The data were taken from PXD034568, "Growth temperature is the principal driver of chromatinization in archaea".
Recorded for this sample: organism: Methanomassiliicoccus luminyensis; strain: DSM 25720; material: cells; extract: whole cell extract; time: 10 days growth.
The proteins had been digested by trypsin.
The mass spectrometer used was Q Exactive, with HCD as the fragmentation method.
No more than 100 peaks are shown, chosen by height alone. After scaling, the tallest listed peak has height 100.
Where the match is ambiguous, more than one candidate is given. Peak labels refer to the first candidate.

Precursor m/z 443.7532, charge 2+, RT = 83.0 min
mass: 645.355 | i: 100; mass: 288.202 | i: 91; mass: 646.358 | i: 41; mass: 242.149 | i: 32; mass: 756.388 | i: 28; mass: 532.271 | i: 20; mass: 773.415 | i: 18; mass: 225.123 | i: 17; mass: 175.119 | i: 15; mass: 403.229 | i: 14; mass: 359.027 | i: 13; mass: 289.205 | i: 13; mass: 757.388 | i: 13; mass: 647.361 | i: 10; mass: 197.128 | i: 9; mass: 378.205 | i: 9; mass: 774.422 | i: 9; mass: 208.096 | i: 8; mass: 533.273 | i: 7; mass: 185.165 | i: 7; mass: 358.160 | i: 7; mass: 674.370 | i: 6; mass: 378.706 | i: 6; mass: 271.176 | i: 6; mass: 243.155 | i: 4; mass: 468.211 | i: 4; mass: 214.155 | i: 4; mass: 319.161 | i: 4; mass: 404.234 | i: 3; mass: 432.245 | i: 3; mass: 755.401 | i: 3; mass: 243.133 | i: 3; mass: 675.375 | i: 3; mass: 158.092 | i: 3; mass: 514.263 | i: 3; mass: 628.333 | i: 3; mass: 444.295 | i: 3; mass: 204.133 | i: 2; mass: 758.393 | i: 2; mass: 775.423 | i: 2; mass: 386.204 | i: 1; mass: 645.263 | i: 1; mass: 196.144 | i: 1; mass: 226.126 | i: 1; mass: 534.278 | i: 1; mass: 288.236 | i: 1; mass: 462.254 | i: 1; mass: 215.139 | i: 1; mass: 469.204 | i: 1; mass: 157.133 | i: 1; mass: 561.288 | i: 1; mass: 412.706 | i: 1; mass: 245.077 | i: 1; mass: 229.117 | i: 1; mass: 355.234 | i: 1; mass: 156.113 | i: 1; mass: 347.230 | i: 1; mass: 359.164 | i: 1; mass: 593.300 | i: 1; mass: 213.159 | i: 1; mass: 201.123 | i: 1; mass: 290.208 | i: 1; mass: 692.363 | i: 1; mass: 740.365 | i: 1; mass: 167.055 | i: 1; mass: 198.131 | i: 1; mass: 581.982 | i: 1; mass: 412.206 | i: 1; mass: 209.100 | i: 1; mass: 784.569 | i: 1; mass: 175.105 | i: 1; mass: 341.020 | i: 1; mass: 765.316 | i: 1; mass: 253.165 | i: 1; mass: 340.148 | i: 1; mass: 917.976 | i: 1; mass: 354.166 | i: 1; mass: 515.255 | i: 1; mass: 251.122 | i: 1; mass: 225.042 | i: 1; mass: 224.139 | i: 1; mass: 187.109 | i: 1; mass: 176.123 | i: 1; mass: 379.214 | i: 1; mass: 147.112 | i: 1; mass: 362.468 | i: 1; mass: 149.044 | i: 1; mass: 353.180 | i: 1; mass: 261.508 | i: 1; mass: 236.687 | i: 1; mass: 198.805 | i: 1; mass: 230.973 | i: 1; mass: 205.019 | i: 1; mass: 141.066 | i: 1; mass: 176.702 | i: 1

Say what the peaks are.
- y5, 645.355
- y2, 288.202
- y5 M+1, 646.358
- b2, 242.149
- y6-NH3, 756.388
- y4, 532.271
- y6, 773.415
- b2-NH3, 225.123
- y1, 175.119
- y3, 403.229
- y2 M+1, 289.205
- y6-NH3 M+1, 757.388
- y5 M+2, 647.361
- y6-H2O²⁺, 378.205
- y6 M+1, 774.422
- y4 M+1, 533.273
- int(LED), 358.160
- y6-H2O²⁺ M+1, 378.706
- y2-NH3, 271.176
- b2 M+1, 243.155
- a2, 214.155
- y3 M+1, 404.234
- y6-H2O, 755.401
- int(LE), 243.133
- y1-NH3, 158.092
- y4-H2O, 514.263
- y5-NH3, 628.333
- y6-NH3 M+2, 758.393
- y6 M+2, 775.423
- y3-NH3, 386.204
- b2-NH3 M+1, 226.126
- y4 M+2, 534.278
- int(LE-CO), 215.139
- int(ED), 245.077
- int(DL), 229.117
- b3, 355.234
- int(LED) M+1, 359.164
- int(DL-CO), 201.123
- y2 M+2, 290.208
- int(LED-H2O), 340.148
- b2-H2O, 224.139
- y1 M+1, 176.123

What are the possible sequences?
1) LQLEDLR, 99%

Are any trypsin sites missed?
The peptide contains none.

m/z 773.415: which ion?
m/z 773.415: y6, the last 6 residues (QLEDLR), charge 1+.

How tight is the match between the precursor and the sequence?
By calculation the m/z is 443.7533, which means an error of -0.2 ppm.